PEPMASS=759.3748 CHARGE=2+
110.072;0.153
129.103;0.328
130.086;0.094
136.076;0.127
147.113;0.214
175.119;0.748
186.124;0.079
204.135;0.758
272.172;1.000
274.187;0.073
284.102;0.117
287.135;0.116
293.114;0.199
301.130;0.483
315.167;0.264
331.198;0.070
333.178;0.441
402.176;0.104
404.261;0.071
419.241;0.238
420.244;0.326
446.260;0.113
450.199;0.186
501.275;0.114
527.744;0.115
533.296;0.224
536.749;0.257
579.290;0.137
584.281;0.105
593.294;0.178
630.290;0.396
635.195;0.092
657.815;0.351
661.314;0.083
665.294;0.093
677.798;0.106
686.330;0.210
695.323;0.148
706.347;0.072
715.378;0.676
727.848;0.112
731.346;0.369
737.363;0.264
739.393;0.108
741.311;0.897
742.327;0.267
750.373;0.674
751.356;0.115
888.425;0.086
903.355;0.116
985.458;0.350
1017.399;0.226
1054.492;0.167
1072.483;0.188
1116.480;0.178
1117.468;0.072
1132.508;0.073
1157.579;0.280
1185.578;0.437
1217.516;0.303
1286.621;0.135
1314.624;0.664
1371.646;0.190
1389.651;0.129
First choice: TKRDEEPESIEGK
Est. probability: 0.99
Modified residues: none | Precursor error: -1.2 ppm | Matched intensity: 46% | Backbone bonds with an ion: 8 of 12 | Source protein: Zinc finger protein 609 (ZNF609, O15014) | Protein positions: 926-938 | Taxon: Homo sapiens
Fragment annotation: y1 = 147.113, y2 = 204.135, y3 = 333.178, y4 = 446.260, y5 = 533.296, y8 = 888.425, y10 = 1132.508, b4 = 501.275, b8 = 985.458, b9 = 1072.483, b9++ = 536.749, b10 = 1185.578, b10++ = 593.294, b11 = 1314.624, b11++ = 657.815, b12 = 1371.646, b12++ = 686.330, y1-H2O = 129.103, y1-NH3 = 130.086, y2-H2O = 186.124, y3-H2O = 315.167, b6-NH3 = 742.327, b9-H2O = 1054.492, b9-H2O++ = 527.744, b10-H2O++ = 584.281, a10 = 1157.579, a11 = 1286.621, precursor-H2O++ = 750.373

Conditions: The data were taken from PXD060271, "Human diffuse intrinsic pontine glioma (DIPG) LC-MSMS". Organism(s): Homo sapiens. Digestion enzyme: trypsin. Peptides were fragmented with HCD and the spectra were recorded on Q Exactive HF.